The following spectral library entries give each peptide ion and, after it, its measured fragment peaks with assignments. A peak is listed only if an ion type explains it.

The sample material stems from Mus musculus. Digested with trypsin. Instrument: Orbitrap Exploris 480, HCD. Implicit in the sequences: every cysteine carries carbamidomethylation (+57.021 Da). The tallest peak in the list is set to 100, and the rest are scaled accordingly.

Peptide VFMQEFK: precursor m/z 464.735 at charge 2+
101.071[7] immonium Q
102.056[3] immonium E
104.053[12] immonium M
120.081[100] immonium F
129.103[14] y1-H2O
130.087[6] y1-NH3
147.113[16] y1
219.151[73] a2
230.115[3] int(QE-CO)
247.145[19] b2
251.122[7] int(FM-CO)
258.110[8] int(QE)
260.107[14] int(MQ)
276.172[3] y2-H2O
279.118[3] int(FM)
294.182[27] y2
389.150[21] int(MQE)
407.175[6] int(FMQ)
423.226[12] y3
533.274[8] y4-H2O
534.260[13] y4-NH3
536.217[10] int(FMQE)
551.284[17] y4
682.324[83] y5
829.393[52] y6
Assignment confidence: 99%